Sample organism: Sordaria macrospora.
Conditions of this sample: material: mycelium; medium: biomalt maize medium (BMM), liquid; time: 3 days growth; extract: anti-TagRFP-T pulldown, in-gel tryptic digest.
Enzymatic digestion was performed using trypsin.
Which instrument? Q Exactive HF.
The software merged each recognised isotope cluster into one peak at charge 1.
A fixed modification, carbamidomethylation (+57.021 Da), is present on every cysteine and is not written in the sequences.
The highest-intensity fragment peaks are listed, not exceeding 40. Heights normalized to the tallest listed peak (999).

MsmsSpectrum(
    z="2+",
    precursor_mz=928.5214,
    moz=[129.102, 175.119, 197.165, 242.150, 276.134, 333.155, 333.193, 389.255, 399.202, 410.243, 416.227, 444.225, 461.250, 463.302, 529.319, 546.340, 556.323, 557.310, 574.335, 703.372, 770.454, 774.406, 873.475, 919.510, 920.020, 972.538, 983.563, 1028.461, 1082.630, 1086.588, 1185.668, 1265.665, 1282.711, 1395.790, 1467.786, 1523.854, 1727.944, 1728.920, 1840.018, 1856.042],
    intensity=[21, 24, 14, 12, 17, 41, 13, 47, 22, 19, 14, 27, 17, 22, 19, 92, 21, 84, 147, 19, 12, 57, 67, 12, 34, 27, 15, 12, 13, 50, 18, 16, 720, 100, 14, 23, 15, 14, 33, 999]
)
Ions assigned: 175.119: y1 +R, 389.255: y3 +LT, 703.372: y6 +QAD, 774.406: y7 +A, 873.475: y8 +V, 972.538: y9 +V, 1086.588: y10 +N, 1185.668: y11 +V, 1282.711: y12 +P, 1395.790: y13 +L, 1523.854: y14 +Q, 1727.944: y16 +GF, 333.193: b3 +KGF, 461.250: b4 +Q, 574.335: b5 +L, 770.454: b7 +PV, 983.563: b9 +NV, 1082.630: b10 +V, 1467.786: b14, 1265.665: y12-NH3, 444.225: b4-NH3, 556.323: b5-H2O, 557.310: b5-NH3, 546.340: a5, 919.510: precursor-H2O^2, 920.020: precursor-NH3^2, 1856.042: precursor, 242.150: int(QL), 276.134: int(FQ), 333.155: int(GFQ)
Candidate: KGFQLPVNVVAQADLTR 98%
Modifications: none
Formula: C83H138N24O24
Mass error: -1.8 ppm
Protein: Large ribosomal subunit protein uL4 C-terminal domain-containing protein (SMACR_02606, A0A8S9A057)
Position in protein: 271-287
Species: Sordaria macrospora
Observed mass: 1855.028 Da
Residues whose order the peaks leave open: G2-F3, Q12-D14, L15-T16